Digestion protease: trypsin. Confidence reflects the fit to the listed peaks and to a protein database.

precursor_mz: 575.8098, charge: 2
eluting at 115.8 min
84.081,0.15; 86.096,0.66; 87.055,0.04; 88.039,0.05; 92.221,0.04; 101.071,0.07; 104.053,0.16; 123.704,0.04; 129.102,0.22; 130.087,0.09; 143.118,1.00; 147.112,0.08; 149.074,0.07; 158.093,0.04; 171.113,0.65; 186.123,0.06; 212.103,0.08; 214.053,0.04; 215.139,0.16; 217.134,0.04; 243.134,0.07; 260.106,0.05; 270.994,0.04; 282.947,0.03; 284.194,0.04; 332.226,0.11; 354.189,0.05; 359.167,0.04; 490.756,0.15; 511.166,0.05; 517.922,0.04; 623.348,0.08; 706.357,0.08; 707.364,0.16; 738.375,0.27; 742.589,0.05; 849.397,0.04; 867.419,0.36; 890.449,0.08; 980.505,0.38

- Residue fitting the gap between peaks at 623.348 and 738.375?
  Gap of 115.027 observed, consistent with residue mass 115.027 for aspartate (D).

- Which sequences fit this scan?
  #1 AVLEDYQGKK (99%)

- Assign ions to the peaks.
  84.081 = imm(K-NH3); 86.096 = imm(L/I); 88.039 = imm(D); 101.071 = imm(Q); 129.102 = y1-H2O; 130.087 = y1-NH3; 143.118 = a2; 147.112 = y1; 171.113 = b2; 186.123 = internal GK; 215.139 = internal LE-CO; 243.134 = internal LE; 284.194 = b3; 332.226 = y3; 490.756 = y8^2; 623.348 = y5; 738.375 = y6; 849.397 = y7-H2O; 867.419 = y7; 980.505 = y8